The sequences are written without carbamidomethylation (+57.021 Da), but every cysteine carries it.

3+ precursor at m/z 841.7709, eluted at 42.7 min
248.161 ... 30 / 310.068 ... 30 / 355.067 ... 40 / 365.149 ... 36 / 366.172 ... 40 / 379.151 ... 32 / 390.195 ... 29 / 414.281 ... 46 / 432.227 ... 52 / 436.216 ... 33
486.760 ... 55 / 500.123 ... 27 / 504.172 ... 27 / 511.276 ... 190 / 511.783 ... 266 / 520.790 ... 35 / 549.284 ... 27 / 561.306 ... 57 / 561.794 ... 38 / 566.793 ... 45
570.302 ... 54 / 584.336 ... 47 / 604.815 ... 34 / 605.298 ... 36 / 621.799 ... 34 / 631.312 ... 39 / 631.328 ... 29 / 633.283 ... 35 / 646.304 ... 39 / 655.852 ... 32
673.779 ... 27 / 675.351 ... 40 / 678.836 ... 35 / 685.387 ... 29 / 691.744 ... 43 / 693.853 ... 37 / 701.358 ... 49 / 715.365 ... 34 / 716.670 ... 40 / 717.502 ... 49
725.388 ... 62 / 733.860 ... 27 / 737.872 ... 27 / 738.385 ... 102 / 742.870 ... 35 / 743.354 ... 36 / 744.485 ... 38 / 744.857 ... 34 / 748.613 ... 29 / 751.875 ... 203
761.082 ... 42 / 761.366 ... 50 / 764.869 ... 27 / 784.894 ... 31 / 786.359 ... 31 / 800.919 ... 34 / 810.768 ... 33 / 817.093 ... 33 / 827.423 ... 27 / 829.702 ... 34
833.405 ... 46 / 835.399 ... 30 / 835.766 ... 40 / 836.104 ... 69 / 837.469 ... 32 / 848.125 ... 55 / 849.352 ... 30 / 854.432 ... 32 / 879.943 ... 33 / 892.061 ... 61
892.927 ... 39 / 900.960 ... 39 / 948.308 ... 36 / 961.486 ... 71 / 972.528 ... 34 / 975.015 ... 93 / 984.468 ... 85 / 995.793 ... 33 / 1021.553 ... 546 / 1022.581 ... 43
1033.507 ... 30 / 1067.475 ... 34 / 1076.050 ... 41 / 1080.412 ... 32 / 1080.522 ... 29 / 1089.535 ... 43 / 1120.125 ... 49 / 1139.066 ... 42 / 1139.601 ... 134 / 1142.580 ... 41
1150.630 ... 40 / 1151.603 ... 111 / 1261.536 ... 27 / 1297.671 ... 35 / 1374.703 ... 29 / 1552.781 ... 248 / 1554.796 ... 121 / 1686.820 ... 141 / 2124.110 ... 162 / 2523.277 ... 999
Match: LKNDITGGATPASFEPSIDYVVTK
Reliability: 90%
Modified residues: none | Elemental formula: C113H179N27O38 | Share of listed intensity explained: 51% | Bonds covered: 9 of 23 | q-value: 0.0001 | Protein match: Carbamoyl phosphate synthase large chain (carB, Q9A4D6) | Protein positions: 335-358 | Protein's organism: Caulobacter vibrioides | Neutral mass: 2522.291 Da | Cleavage: one end was not made by the enzyme
Fragment ions: 248.161 y2 +TK; 837.469 y7; 1021.553 y9 +PS; 511.276 y9(2+); 1297.671 y11 +FE; 1552.781 y14 +PAS; 827.423 y15(2+) +T; 584.336 b5; 685.387 b6 +T; 1139.601 b12; 570.302 b12(2+); 751.875 b15(2+) +SFE; 1686.820 b17 +PS; 566.793 y10-H2O(2+); 854.432 y16-NH3(2+); 961.486 y19-H2O(2+); 725.388 b7-NH3; 561.306 b12-H2O(2+); 561.794 b12-NH3(2+); 604.815 b13-H2O(2+); 605.298 b13-NH3(2+); 678.836 b14-NH3(2+); 742.870 b15-H2O(2+); 743.354 b15-NH3(2+); 835.399 b17-NH3(2+); 1080.522 b21-NH3(2+); 835.766 precursor-H2O(3+); 836.104 precursor-NH3(3+); 2523.277 precursor

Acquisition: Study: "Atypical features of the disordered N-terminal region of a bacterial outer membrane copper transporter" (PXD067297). The sample originates from Caulobacter vibrioides NA1000. The sample: strain: NA1000; medium: PYE. Proteolysis: trypsin. Acquired on timsTOF Pro.